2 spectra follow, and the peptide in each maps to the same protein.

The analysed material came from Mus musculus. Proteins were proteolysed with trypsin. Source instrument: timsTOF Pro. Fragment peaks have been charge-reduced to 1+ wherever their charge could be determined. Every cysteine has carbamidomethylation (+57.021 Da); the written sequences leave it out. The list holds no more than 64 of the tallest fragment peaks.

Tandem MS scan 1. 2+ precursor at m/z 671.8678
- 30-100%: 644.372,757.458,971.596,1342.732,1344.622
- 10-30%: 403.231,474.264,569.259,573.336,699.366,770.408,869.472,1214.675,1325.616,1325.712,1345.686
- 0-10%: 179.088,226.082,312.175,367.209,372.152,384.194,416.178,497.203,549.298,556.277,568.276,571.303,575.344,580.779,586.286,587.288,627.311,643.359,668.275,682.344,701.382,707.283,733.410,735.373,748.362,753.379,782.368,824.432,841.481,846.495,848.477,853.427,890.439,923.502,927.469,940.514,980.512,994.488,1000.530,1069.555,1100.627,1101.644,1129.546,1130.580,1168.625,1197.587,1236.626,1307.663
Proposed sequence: GANEK[hydroxyisobutyryl]LAVAEVR
Estimated confidence: 90%
Labelled peaks: 403.231 (y3); 474.264 (y4); 573.336 (y5); 644.372 (y6); 757.458 (y7); 971.596 (y8); 1100.627 (y9); 1214.675 (y10); 643.359 (y11²⁺); 372.152 (b4); 586.286 (b5); 699.366 (b6); 770.408 (b7); 869.472 (b8); 940.514 (b9); 1069.555 (b10); 1168.625 (b11); 226.082 (b3-NH3); 568.276 (b5-H2O); 569.259 (b5-NH3); 682.344 (b6-NH3); 753.379 (b7-NH3); 841.481 (a8); 1342.732 (precursor)

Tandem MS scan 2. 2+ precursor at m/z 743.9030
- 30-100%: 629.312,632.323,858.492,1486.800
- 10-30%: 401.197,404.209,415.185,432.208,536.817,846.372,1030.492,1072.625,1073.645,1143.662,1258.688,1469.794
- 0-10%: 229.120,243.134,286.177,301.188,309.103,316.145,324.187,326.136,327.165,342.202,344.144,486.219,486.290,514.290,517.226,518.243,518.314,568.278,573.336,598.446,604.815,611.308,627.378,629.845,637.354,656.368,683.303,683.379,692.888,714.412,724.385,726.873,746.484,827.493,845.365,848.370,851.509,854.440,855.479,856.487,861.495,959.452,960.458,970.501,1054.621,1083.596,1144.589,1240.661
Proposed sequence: DLDAK[hydroxyisobutyryl]IIDIQEK
Estimated confidence: 90%
Labelled peaks: 404.209 (y3); 632.323 (y5); 858.492 (y7); 1072.625 (y8); 536.817 (y8²⁺); 1143.662 (y9); 1258.688 (y10); 629.845 (y10²⁺); 229.120 (b2); 344.144 (b3); 415.185 (b4); 629.312 (b5); 855.479 (b7); 970.501 (b8); 1083.596 (b9); 1054.621 (y8-H2O); 1240.661 (y10-H2O); 326.136 (b3-H2O); 611.308 (b5-H2O); 724.385 (b6-H2O); 316.145 (a3); 1486.800 (precursor); 286.177 (int. AK[hydroxyisobutyryl]); 342.202 (int. IID); 486.219 (int. DIQE); 514.290 (int. LDAK[hydroxyisobutyryl])

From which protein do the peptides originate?
Nucleoprotein TPR (Tpr, F6ZDS4).